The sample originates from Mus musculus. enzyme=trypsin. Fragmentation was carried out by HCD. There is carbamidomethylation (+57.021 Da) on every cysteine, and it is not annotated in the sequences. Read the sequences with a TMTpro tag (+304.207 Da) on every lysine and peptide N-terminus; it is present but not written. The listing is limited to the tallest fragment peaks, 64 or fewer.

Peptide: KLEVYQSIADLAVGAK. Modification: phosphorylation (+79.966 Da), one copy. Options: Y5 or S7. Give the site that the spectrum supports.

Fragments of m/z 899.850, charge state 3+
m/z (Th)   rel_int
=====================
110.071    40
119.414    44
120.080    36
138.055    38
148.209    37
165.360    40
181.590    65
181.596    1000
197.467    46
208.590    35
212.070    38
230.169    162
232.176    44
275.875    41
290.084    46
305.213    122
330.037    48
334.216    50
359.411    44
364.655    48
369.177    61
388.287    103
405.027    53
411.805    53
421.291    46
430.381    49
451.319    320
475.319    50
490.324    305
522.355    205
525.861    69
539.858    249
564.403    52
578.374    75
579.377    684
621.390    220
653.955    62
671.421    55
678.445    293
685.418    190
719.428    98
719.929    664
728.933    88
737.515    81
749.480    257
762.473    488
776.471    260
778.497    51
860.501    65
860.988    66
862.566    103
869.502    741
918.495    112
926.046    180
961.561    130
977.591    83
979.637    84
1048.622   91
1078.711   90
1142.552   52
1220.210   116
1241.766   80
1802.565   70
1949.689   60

S7, not Y5, is consistent with b5^2 at 621.390, b6^2 at 685.418 and b5 at 1241.766. Site: S7. Peptide: KLEVYQS(+79.97)IADLAVGAK.

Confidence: firm
Ion assignments: whole tag = 305.213 | y1 = 451.319 | b3^2 = 490.324 | y2 = 522.355 | b4^2 = 539.858 | y3 = 579.377 | b5^2 = 621.390 | y4 = 678.445 | b6^2 = 685.418 | b7-H3PO4^2 = 719.929 | b1 = 737.515 | y5 = 749.480 | b8-H3PO4^2 = 776.471 | y6 = 862.566 | b10-H3PO4^2 = 869.502 | b10^2 = 918.495 | b11-H3PO4^2 = 926.046 | b12-H3PO4^2 = 961.561 | y7 = 977.591 | b3 = 979.637 | y8 = 1048.622 | b4 = 1078.711 | b5 = 1241.766